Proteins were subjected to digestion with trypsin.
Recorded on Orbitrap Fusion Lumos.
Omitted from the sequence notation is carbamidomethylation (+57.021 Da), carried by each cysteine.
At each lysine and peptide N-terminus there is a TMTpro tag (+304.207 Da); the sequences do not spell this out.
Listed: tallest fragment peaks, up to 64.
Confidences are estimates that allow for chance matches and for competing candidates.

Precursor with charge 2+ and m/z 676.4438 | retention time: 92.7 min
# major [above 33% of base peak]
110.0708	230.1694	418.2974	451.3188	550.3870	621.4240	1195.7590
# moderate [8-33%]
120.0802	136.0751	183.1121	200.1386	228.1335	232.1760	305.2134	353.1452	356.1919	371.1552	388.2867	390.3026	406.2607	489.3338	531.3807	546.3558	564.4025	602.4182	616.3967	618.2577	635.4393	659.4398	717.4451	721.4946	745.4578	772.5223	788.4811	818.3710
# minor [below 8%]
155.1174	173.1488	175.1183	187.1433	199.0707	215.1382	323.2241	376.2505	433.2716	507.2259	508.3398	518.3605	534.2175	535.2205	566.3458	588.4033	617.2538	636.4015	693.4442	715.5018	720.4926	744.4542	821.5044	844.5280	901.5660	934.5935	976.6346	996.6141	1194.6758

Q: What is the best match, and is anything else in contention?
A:
  LIADALK, probable, 95%

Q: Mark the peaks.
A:
* 451.3188 = y1
* 418.2974 = b1
* 305.2134 = whole tag
* 602.4182 = b3
* 531.3807 = b2
* 788.4811 = b5
* 390.3026 = a1
* 564.4025 = y2
* 717.4451 = b4
* 635.4393 = y3
* 901.5660 = b6
* 821.5044 = y5
* 934.5935 = y6